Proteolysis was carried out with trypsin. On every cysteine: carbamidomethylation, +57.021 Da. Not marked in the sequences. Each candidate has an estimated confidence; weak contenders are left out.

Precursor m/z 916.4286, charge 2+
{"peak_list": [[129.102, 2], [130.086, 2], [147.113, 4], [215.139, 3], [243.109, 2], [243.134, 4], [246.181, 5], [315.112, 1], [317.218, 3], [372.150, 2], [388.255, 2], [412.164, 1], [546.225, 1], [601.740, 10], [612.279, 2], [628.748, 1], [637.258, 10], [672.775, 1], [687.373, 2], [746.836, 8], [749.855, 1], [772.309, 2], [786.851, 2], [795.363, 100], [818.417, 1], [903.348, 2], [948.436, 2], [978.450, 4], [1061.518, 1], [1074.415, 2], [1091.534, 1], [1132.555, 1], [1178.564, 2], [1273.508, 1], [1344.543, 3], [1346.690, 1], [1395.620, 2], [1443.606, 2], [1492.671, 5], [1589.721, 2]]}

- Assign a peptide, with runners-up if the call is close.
  IEPPGCSLCMGNQAAVK (confidence 0.99)

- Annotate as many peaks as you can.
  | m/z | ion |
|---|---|
| 147.113 | y1 |
| 246.181 | y2 |
| 317.218 | y3 |
| 388.255 | y4 |
| 687.373 | y7 |
| 818.417 | y8 |
| 978.450 | y9 |
| 1091.534 | y10 |
| 1178.564 | y11 |
| 1395.620 | y13 |
| 1492.671 | y14 |
| 746.836 | y14 2+ |
| 1589.721 | y15 |
| 795.363 | y15 2+ |
| 243.134 | b2 |
| 129.102 | y1-H2O |
| 130.086 | y1-NH3 |
| 786.851 | y15-NH3 2+ |
| 215.139 | a2 |
| 243.109 | internal-NQ |
| 315.112 | internal-PGC |
| 412.164 | internal-PPGC |
| 612.279 | internal-PPGCSL |

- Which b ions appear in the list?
  b2.

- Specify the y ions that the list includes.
  y1, y2, y3, y4, y7, y8, y9, y10, y11, y13, y14 and y15.